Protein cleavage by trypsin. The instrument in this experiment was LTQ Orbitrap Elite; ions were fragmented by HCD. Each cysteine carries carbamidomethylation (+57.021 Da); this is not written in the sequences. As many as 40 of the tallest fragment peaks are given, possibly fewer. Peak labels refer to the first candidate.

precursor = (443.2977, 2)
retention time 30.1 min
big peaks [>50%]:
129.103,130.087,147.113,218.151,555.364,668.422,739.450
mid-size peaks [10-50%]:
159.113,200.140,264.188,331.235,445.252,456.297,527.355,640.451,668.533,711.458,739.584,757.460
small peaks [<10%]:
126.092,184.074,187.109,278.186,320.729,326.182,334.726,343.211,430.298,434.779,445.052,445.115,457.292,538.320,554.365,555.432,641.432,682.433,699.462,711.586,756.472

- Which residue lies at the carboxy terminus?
  The residue is lysine (K).

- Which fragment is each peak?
  y1-H2O at 129.103, y1-NH3 at 130.087, y1 at 147.113, a2 at 159.113, b2 at 187.109, y2-H2O at 200.140, y2 at 218.151, b5++ at 278.186, b3-NH3 at 326.182, y3 at 331.235, b6++ at 334.726, b3 at 343.211, y4 at 430.298, precursor-NH3++ at 434.779, b4 at 456.297, b4 isotope at 457.292, b5 at 555.364

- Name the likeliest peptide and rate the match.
  SVRLVLAK (prob. 99%)

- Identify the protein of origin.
  Ribosomal RNA large subunit methyltransferase I (rlmI, Q8XD85), residues 2 to 9.